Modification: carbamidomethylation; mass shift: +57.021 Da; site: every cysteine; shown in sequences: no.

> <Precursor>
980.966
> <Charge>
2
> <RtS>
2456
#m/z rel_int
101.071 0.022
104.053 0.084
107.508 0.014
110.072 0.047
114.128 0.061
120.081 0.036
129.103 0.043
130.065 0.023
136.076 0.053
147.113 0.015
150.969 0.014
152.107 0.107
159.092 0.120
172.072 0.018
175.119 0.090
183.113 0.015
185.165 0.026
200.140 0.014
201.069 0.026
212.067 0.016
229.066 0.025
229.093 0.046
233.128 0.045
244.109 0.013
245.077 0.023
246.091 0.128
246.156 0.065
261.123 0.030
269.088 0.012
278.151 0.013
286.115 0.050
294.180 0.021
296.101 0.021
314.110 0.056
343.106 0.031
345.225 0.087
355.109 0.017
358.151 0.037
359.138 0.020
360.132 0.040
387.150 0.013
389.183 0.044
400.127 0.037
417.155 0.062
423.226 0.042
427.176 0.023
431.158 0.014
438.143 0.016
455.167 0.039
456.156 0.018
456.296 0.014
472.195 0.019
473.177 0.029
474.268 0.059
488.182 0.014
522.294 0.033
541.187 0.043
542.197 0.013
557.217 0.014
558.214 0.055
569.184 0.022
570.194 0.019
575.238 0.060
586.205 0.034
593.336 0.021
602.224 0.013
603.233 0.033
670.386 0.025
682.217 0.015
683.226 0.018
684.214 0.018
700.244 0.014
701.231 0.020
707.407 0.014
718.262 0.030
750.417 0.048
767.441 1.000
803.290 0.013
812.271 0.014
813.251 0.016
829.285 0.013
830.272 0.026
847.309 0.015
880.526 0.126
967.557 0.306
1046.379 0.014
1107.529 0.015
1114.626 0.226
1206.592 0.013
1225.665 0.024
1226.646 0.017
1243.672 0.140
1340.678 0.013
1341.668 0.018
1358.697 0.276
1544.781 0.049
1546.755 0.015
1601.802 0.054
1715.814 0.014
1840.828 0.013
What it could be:
- MNNGWDEFSIPK(+68.03)EVAR, probability 0.99
Modifications: crotonylation on K12; Monoisotopic mass: 1959.9149 Da; Explained intensity: 75%; Cleavages seen: 14 of 15; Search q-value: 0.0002; Protein: Class B acid phosphatase (aphA, P0AE22); Position in protein: 105-120
Matched peaks: {"immonium M": 104.05, "immonium F": 120.08, "immonium W": 159.09, "int. NG": 172.07, "y1": 175.12, "b2-NH3": 229.07, "int. NN": 229.09, "int. GW": 244.11, "int. DE": 245.08, "b2": 246.09, "y2": 246.16, "int. NNG": 286.12, "int. PK(+68.03)": 294.18, "b3-NH3": 343.11, "y3": 345.23, "int. NGW": 358.15, "int. GWD": 359.14, "b3": 360.13, "b4-NH3": 400.13, "b4": 417.16, "int. PK(+68.03)E": 423.23, "int. WDE": 431.16, "int. NNGW": 472.20, "int. NGWD": 473.18, "y4": 474.27, "int. PK(+68.03)EV": 522.29, "a5": 575.24, "b5-NH3": 586.21, "b5": 603.23, "y5": 670.39, "b6-NH3": 701.23, "b6": 718.26, "y6-NH3": 750.42, "y6": 767.44, "b7-NH3": 830.27, "b7": 847.31, "y7": 880.53, "y8": 967.56, "y9": 1114.63, "y10-H2O": 1225.67, "y10-NH3": 1226.65, "y10": 1243.67, "y11-H2O": 1340.68, "y11-NH3": 1341.67, "y11": 1358.70, "y12": 1544.78, "y13": 1601.80}

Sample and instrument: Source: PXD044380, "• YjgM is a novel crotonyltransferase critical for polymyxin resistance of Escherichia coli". Organism: Escherichia coli. The sample: material: whole-cell protein; genotype: wild type; extract: crotonyl-lysine peptide enrichment. Proteolysis was carried out with trypsin. The spectra come from Q Exactive, and fragmentation was by HCD.